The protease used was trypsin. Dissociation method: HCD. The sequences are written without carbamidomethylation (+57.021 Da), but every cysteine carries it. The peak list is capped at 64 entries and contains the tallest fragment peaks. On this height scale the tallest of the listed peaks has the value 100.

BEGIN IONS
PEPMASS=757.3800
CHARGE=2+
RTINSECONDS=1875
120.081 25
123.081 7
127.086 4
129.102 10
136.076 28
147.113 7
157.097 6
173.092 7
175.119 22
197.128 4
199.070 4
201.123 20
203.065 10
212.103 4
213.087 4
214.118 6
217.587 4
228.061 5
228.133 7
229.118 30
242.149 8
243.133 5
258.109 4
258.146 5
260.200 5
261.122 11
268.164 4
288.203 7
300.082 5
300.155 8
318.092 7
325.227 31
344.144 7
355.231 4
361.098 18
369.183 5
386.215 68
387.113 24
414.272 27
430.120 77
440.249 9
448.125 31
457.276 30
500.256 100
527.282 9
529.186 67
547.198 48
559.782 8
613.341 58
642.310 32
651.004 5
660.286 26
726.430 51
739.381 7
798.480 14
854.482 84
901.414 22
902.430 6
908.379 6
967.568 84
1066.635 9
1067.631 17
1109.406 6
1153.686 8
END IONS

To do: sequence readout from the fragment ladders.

The neutral mass of the precursor (m/z 757.3800, 2+) is 1512.745 Da.

Start at 19.018 (water plus a proton) and follow the y series from the C-terminus:
y1 175.119: +156.101 = R
y3 386.215: +211.096 = a gap that may be N + P (this step gives no order)
y4 500.256: +114.041 = N
y5 613.341: +113.085 = L/I
y6 726.430: +113.089 = L/I
y7 854.482: +128.052 = Q
y8 967.568: +113.086 = L/I
y9 1066.635: +99.067 = V
What remains between the final y ion and the whole peptide (MH+)? 447.12 = an unassigned stretch

b ions, from the N-terminus, starting at a proton (1.007):
b? 361.098: +360.091 = an unassigned stretch
b? 448.125: +87.027 = S
b? 547.198: +99.073 = V
b? 660.286: +113.088 = L/I

Partial sequence: <gap 360.091>SVLQLLN<gap 211.096>R. Read L as L or I.

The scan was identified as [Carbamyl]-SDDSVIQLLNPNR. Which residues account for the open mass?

360.091 Da is [Carbamyl]-SDD, whose residues add up to 360.092.
211.096 Da is PN, whose residues add up to 211.096.
Its calculated mass is 1512.753 Da, and the precursor gives 1512.745.

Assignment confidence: 0.99
Interpreted peaks: 175.119: y1, 203.065: int(DS), 212.103: int(NP), 228.061: b2-H2O, 228.133: int(LN), 242.149: int(IQ), 300.082: int(DDS-H2O), 318.092: int(DDS), 355.231: int(IQL), 361.098: b3, 386.215: y3, 430.120: b4-H2O, 448.125: b4, 500.256: y4, 529.186: b5-H2O, 547.198: b5, 613.341: y5, 660.286: b6, 726.430: y6, 854.482: y7, 967.568: y8, 1066.635: y9